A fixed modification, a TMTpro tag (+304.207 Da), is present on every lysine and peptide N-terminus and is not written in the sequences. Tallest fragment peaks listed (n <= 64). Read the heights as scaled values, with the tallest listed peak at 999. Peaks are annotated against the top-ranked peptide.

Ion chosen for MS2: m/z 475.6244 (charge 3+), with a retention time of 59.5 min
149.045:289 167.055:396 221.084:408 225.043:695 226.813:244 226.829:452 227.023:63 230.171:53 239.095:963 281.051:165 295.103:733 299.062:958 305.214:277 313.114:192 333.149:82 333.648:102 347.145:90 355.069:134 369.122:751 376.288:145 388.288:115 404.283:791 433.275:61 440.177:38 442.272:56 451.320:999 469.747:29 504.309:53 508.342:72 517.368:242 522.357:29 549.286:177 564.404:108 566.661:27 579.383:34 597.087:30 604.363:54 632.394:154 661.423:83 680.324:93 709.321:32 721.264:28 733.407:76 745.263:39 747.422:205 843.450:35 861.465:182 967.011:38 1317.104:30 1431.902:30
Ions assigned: y1 (451.320), b1 (404.283), tag ion (305.214), b2 (517.368), b4 (747.422), b5 (861.465), b3 (632.394), a1 (376.288), y2 (564.404), y3-NH3 (661.423), b5-H2O (843.450)
Leading candidate: VIDDNLK - 99%
PTMs: only the fixed ones; Molecular formula: C51[13C]14H111N11[15N]4O19; Theoretical neutral mass: 1423.8532 Da; Precursor mass error: -1.3 ppm; Explained intensity: 29%; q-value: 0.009; Precursor neutral mass: 1423.851 Da; Order not fixed by the main ion series: none

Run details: Taxonomy: Bdellovibrio bacteriovorus HD100. Sample details: strain: HD100 and K-12 MG1655; material: cell pellet; genotype: wild type; medium: Ca/HEPES buffer. Digested with trypsin. Mass spectrometer used: Orbitrap Fusion Lumos.